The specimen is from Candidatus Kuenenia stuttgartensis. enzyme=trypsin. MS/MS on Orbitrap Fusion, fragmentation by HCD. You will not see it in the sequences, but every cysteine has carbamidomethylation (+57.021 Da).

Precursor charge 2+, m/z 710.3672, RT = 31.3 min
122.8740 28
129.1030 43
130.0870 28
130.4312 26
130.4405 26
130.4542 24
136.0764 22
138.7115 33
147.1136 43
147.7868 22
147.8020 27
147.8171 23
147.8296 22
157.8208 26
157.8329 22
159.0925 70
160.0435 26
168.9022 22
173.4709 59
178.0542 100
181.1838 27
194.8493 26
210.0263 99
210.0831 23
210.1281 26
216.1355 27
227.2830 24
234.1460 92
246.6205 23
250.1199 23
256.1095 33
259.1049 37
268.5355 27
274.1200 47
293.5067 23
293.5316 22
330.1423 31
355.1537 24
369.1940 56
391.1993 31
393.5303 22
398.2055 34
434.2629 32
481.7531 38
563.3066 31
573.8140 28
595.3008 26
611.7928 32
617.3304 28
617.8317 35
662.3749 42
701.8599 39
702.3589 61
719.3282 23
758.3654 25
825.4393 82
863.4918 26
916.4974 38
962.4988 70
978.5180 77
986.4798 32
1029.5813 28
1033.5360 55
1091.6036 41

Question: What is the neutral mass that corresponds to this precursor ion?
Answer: Mass (neutral) 1418.720 Da, computed as (m/z − 1.00728) × 2.

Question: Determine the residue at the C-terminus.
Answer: The residue is lysine (K).

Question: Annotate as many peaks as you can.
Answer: 147.11 y1+, 234.15 y2+, 434.26 y4+, 563.31 y5+, 662.37 y6+, 825.44 y7+, 962.50 y8+, 481.75 y8++, 1033.54 y9+, 573.81 y10++, 617.33 y11++, 274.12 b2+, 595.30 b5+, 758.37 b6+, 986.48 b8+, 129.10 y1-H2O+, 130.09 y1-NH3+, 216.14 y2-H2O+, 256.11 b2-H2O+, 369.19 b3-H2O+, 701.86 parent-NH3++, 136.08 immonium Y, 159.09 immonium W, 617.83 y11++ M+1, 702.36 parent-NH3++ M+1

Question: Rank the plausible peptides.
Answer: WSLAHYVESLSK
Chance of being right: 0.99
Probable co-eluting peptide: SGNALDFDDLLIK (2+, m/z 710.87): 259.10 b3+, 330.14 b4+, 863.49 y7+, 978.52 y8+, 1091.60 y9+